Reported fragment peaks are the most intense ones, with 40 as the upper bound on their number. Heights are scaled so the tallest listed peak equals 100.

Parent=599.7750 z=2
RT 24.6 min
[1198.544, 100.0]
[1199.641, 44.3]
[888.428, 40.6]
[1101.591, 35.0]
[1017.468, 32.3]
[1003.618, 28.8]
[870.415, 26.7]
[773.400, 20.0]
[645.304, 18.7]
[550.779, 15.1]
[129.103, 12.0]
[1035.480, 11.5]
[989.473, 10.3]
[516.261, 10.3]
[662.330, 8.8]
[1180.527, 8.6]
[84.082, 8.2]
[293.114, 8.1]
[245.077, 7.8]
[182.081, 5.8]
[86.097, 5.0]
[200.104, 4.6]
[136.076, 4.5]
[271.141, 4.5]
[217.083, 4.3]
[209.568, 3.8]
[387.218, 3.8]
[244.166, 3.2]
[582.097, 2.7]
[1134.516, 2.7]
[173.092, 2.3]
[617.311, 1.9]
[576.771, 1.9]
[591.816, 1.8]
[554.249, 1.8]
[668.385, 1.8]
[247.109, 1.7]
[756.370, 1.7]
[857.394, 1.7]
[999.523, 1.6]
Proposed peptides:
- RVMEEKDEY (prob. 99%)
Calculated mass: 1197.5336 Da
Mass error: +1.5 ppm
Explained intensity: 58%
Cleavages seen: 6 of 8
Measured neutral mass: 1197.535 Da
Peak identities: [(1198.544, "p"), (888.428, "b7"), (1017.468, "b8"), (870.415, "b7-H2O"), (773.400, "b6"), (645.304, "b5"), (989.473, "a8"), (516.261, "b4"), (84.082, "imm K-NH3"), (293.114, "y2-H2O"), (182.081, "y1"), (136.076, "imm Y"), (387.218, "b3"), (617.311, "a5"), (554.249, "y4"), (756.370, "b6-NH3")]

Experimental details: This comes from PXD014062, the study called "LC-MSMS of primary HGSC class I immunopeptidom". Sample origin: Homo sapiens. Survey of the MHC class I immunopeptidome of primary high-grade serous ovarian cancer tumors to find tumor-specific antigens, including those from non-exonic and aberrantly expressed sequences. Each tumor was analysed separately, with some tumors injected twice; there are no treatment or control groups. Recorded for this sample: material: ovarian tumor tissue; clinical group: high-grade serous ovarian carcinoma; extract: MHC class I immunoprecipitated peptides (W6/32). The peptides were not produced by a protease digestion step. Acquired on Q Exactive HF.